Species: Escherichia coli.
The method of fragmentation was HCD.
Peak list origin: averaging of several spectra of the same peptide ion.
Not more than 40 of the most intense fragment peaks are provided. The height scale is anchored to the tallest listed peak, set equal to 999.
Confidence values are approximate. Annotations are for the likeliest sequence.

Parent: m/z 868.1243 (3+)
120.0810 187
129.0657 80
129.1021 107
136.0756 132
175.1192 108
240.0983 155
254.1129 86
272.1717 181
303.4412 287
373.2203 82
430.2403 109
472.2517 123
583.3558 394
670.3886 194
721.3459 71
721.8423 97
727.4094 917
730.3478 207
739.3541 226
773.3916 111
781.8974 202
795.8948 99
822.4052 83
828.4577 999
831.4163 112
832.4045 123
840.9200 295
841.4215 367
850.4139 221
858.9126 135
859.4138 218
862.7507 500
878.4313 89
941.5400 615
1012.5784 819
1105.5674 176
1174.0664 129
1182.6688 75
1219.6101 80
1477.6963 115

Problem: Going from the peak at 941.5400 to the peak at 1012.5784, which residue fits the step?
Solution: A gap of 71.0384 fits alanine (A), residue mass 71.0371.

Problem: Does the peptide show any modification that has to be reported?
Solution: None to report.

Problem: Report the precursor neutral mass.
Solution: 2601.351 Da, the result of (m/z minus 1.00728) times 3.

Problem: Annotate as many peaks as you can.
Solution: 828.4577 -> y8+, 727.4094 -> y7+, 1012.5784 -> y10+, 941.5400 -> y9+, 583.3558 -> y5+, 739.3541 -> b16++, 730.3478 -> b16-H2O++, 670.3886 -> y6+, 120.0810 -> F immonium, 272.1717 -> y2+, 1105.5674 -> b11+, 1477.6963 -> b16+, 831.4163 -> b18++, 175.1192 -> y1+, 795.8948 -> b17++, 878.4313 -> b8+, 822.4052 -> b18-H2O++, 373.2203 -> y3+, 1219.6101 -> b12+, 129.0657 -> AG internal

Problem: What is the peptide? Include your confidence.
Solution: FGSTSELRAGVNGGSGIALTGSPITPR
Conf.: 0.99

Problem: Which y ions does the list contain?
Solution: y1, y2, y3, y5, y6, y7, y8, y9 and y10.